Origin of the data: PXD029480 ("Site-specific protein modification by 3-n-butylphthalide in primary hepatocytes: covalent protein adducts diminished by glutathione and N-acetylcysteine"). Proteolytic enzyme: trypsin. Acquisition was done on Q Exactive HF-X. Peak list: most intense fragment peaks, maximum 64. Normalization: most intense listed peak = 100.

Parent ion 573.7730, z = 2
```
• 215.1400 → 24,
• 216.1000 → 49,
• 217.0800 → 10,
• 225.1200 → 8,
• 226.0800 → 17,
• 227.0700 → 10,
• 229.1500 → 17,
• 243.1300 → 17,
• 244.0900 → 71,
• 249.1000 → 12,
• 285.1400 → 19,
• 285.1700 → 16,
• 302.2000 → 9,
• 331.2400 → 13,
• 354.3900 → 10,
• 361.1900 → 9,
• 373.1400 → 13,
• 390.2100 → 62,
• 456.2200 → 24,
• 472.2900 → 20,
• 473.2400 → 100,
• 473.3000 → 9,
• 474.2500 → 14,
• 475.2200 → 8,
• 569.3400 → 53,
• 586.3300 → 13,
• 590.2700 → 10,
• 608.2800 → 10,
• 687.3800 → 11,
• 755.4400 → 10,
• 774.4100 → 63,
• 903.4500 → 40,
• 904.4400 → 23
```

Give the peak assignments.
473.2400	y4
586.3300	y5
687.3800	y6
774.4100	y7
903.4500	y8
244.0900	b2
373.1400	b3
456.2200	y4-NH3
226.0800	b2-H2O
227.0700	b2-NH3
216.1000	a2
215.1400	internal-TI
217.0800	internal-ES

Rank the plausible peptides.
NEESTIPNSR [firm, 99%]

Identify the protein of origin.
Polymeric immunoglobulin receptor (Pigr, P15083), residues 346 to 355.

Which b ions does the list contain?
b2 and b3.